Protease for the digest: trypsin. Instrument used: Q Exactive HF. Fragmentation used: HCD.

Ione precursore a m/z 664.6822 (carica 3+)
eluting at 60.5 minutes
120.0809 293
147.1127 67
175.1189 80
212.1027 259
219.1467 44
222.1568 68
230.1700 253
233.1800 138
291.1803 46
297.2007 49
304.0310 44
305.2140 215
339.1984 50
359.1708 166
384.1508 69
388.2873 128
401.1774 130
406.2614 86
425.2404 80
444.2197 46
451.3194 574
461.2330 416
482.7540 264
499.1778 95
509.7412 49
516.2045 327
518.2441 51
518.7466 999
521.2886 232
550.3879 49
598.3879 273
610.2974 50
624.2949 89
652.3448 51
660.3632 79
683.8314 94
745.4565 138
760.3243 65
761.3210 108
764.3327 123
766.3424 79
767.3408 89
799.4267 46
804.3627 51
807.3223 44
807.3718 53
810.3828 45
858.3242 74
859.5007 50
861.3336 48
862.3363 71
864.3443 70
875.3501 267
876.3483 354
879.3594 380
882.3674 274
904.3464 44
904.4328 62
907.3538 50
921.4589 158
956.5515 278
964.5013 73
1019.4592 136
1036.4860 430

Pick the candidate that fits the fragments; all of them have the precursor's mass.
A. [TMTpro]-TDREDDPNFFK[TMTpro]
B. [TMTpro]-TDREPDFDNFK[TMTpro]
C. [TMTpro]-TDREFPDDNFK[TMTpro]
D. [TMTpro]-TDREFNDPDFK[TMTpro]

A
b and y ions with a match: 13 for A, 5 for B, 5 for C and 5 for D.

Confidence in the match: firm, 99%
Peaks accounted for: 451.3194 -> y1; 598.3879 -> y2; 745.4565 -> y3; 859.5007 -> y4; 956.5515 -> y5; 406.2614 -> b1; 521.2886 -> b2; 339.1984 -> b3 2+; 921.4589 -> b5; 461.2330 -> b5 2+; 1036.4860 -> b6; 518.7466 -> b6 2+; 624.2949 -> b8 2+; 660.3632 -> b3-NH3; 904.4328 -> b5-NH3; 1019.4592 -> b6-NH3; 509.7412 -> b6-H2O 2+; 212.1027 -> internal PN; 359.1708 -> internal PNF; 401.1774 -> internal DRE; 516.2045 -> internal DRED; 120.0809 -> Imm-F; 305.2140 -> tag ion